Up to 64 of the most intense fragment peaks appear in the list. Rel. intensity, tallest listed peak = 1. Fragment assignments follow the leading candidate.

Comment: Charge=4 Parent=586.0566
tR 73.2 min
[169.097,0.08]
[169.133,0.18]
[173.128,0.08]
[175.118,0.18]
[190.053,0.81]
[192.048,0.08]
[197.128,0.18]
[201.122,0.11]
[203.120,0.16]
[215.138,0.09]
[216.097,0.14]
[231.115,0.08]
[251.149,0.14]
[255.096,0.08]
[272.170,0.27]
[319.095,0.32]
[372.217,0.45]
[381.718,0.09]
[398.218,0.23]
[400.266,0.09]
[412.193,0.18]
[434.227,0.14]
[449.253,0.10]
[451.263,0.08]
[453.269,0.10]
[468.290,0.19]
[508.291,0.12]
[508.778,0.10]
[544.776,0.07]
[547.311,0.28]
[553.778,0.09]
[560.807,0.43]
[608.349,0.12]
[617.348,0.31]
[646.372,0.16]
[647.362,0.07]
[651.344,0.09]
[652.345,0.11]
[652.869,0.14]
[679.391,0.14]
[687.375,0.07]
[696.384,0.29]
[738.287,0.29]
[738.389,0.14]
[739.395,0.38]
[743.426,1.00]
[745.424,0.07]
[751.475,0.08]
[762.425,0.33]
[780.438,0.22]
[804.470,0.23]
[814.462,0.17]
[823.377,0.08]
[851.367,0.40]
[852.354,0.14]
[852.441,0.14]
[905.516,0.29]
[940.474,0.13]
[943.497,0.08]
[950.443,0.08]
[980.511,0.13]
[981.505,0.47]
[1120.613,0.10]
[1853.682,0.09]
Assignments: {"175.12": "y1", "272.17": "y2", "400.27": "y3", "508.29": "y9-H2O²⁺", "508.78": "y9-NH3²⁺", "560.81": "y10²⁺", "608.35": "y11-H2O²⁺", "617.35": "y11²⁺", "652.87": "y12²⁺", "687.38": "y13-H2O²⁺", "696.38": "y13²⁺", "738.29": "b7", "804.47": "y7", "823.38": "a8", "851.37": "b8", "905.52": "y8", "950.44": "b9", "1120.61": "y10"}
ID: NDWHGGAIVSALSQTGSLFKPR [almost certain]
Mods: none
Elemental formula: C104H161N31O31
Calculated monoisotopic mass: 2340.1975 Da
Precursor mass error: -0.1 ppm
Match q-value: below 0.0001
Protein: Small ribosomal subunit protein mS29 (DAP3, P51398)
Position in protein: 299-320
Apparently also in the isolation window: IHFPLATYAPVISAEK/3 at m/z 586.33, with b2 251.15, b3 398.22, y5 547.31, y6 646.37, b6 679.39, y7 743.43, b7 780.44, y8 814.46, b8 943.50

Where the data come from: The origin of the sample is Homo sapiens. The sample: strain: HEK293; material: cell lysate; extract: GFP-Trap affinity pull-down. Digest: trypsin. Mass spectrometer Q Exactive HF-X, fragmentation HCD.